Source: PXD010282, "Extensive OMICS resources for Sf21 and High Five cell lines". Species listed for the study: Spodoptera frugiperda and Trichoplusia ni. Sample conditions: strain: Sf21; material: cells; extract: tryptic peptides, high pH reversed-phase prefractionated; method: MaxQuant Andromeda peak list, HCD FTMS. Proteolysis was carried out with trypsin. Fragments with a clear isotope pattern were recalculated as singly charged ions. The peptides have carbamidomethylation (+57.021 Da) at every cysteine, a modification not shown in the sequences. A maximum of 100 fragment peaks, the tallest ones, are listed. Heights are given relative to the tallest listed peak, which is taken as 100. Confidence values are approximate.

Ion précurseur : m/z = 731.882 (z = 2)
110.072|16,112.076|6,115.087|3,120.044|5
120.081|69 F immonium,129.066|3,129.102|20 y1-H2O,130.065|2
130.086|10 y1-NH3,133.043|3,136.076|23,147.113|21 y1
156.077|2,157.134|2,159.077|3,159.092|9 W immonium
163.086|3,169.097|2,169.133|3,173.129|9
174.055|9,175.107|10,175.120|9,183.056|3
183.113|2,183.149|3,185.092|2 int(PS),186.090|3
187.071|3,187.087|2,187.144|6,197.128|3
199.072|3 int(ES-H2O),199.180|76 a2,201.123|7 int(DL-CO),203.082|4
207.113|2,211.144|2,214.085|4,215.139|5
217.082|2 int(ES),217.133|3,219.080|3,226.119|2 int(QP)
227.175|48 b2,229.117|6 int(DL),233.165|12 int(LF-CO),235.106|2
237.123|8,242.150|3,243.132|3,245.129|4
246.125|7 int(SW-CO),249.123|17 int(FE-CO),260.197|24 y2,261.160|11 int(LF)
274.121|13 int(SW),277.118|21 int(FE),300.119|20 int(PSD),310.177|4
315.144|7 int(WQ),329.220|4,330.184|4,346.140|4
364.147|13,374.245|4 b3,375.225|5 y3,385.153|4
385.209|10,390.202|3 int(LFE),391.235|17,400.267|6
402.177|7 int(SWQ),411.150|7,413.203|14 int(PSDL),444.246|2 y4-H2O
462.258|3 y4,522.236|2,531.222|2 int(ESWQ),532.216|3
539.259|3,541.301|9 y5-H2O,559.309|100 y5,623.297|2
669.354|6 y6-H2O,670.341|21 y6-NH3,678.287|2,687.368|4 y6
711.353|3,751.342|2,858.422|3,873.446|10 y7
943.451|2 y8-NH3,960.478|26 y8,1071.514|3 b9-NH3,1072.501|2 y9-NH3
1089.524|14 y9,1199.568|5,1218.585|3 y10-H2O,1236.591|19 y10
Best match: ILFESWQPSDLK
Reliability: 0.99
Modifications: none | Theoretical neutral mass: 1461.7504 Da | Explained intensity: 71% | Bonds covered: 10 of 11 | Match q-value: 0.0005 | Observed mass: 1461.749 Da | Stretches of unproven order: none